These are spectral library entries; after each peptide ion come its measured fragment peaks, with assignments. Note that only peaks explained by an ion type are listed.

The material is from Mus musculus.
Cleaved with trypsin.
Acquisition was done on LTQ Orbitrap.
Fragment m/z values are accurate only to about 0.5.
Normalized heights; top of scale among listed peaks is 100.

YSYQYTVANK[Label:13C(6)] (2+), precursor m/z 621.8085
223.3 [15] [a2]
251.1 [16] [b2]
267.2 [9] [y2]
338.3 [20] [y3]
396.2 [11] [b3-H2O]
437.4 [19] [y4]
496.7 [63] [y8²⁺]
524.3 [7] [b4-H2O]
538.3 [49] [y5]
542.2 [25] [b4]
612.7 [100] [precursor-H2O²⁺]
687.3 [6] [b5-H2O]
688.3 [17] [b5-NH3]
701.5 [75] [y6]
705.3 [21] [b5]
706.2 [6] [b5 isotope]
788.4 [9] [b6-H2O]
806.5 [10] [b6]
812.5 [7] [y7-NH3]
829.5 [55] [y7]
905.4 [18] [b7]
992.5 [89] [y8]
1079.7 [13] [y9]
1090.5 [9] [b9]
1091.4 [6] [b9 isotope]
Probability correct: 0.99